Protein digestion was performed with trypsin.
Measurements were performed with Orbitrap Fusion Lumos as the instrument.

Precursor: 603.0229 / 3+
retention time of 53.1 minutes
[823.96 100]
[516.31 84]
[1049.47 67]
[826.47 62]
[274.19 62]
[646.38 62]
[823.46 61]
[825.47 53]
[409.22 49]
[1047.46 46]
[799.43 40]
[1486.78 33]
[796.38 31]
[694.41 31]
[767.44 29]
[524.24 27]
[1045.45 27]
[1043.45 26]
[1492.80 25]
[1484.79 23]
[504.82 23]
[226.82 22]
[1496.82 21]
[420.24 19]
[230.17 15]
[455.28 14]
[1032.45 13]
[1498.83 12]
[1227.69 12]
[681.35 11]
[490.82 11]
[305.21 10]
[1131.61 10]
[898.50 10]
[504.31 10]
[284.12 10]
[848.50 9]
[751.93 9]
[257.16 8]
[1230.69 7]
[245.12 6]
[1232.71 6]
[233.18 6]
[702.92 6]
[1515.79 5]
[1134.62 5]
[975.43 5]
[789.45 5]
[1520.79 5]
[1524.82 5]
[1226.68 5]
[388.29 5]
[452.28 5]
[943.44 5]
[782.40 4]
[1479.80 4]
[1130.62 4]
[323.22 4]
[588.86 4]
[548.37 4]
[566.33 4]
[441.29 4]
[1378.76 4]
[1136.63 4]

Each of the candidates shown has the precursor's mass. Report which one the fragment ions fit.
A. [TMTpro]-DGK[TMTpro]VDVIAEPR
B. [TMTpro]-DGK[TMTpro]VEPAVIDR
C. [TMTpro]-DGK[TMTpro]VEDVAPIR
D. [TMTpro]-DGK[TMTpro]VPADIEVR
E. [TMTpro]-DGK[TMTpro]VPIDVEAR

Select D ([TMTpro]-DGK[TMTpro]VPADIEVR).

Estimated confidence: 99%
Fragment ions: 274.19 y2, 516.31 y4, 799.43 y7, 898.50 y8, 694.41 y10^2, 420.24 b1, 455.28 b3^2, 504.82 b4^2, 588.86 b6^2, 646.38 b7^2, 702.92 b8^2, 767.44 b9^2, 257.16 y2-NH3, 782.40 y7-NH3, 284.12 internal PAD, 305.21 intact tag